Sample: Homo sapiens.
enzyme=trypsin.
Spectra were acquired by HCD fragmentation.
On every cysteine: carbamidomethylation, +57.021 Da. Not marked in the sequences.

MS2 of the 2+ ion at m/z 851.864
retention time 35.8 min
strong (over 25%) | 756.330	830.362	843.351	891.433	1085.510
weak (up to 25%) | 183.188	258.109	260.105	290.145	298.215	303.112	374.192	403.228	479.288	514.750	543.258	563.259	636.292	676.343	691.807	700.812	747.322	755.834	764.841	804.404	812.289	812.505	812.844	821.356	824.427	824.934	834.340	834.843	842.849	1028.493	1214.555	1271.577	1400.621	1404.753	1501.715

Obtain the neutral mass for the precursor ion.
Subtract 1.00728 from the m/z and multiply the result by 2: 1701.713 Da.

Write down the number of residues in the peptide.
Number of residues: 14.

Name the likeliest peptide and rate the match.
[Carbamyl]-MQEGEGHSQLCLDR
ID confidence: 0.99
Next best: n/a

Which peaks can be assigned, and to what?
290.145 (y2); 403.228 (y3); 563.259 (y4); 676.343 (y5); 804.404 (y6); 891.433 (y7); 1028.493 (y8); 514.750 (y8++); 1085.510 (y9); 543.258 (y9++); 1214.555 (y10); 1271.577 (y11); 636.292 (y11++); 1400.621 (y12); 700.812 (y12++); 764.841 (y13++); 303.112 (b2); 812.289 (b7); 691.807 (y12-H2O++); 755.834 (y13-H2O++); 756.330 (y13-NH3++); 843.351 (precursor-NH3++); 258.109 (QE internal)

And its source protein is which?
General transcription factor 3C polypeptide 2 (GTF3C2, Q8WUA4), residues 818 to 831.

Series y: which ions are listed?
y2, y3, y4, y5, y6, y7, y8, y9, y10, y11, y12 and y13.

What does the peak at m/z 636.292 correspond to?
You are looking at y11++ at m/z 636.292, which corresponds to the last 11 residues (GEGHSQLCLDR), charge 2+.

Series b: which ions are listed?
b2 and b7.